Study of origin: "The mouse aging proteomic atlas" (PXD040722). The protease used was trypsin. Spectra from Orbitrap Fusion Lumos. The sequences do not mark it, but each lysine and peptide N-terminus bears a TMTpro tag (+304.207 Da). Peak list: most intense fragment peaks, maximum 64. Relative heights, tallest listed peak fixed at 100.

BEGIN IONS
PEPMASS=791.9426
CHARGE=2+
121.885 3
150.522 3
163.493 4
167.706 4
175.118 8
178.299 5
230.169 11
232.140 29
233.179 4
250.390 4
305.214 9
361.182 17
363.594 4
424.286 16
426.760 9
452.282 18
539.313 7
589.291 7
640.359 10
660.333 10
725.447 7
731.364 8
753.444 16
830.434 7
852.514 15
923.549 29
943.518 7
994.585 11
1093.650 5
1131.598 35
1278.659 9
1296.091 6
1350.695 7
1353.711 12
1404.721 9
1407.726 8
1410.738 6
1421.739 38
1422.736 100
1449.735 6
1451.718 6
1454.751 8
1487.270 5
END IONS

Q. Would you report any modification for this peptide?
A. No modification to report.

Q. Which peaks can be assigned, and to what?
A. y1 +R (175.118) | y2 +G (232.140) | y3 +E (361.182) | y5 +VE (589.291) | y6 +A (660.333) | y7 +A (731.364) | y8 +V (830.434) | y9 +I (943.518) | y11 +ST (1131.598) | b1 +F (452.282) | b2 +S (539.313) | b3 +T (640.359) | b4 +I (753.444) | b5 +V (852.514) | b6 +A (923.549) | b7 +A (994.585) | b8 +V (1093.650) | a1 (424.286) | a4 (725.447) | tag ion (305.214)

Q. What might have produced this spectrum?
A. FSTIVAAVEEGR, 99%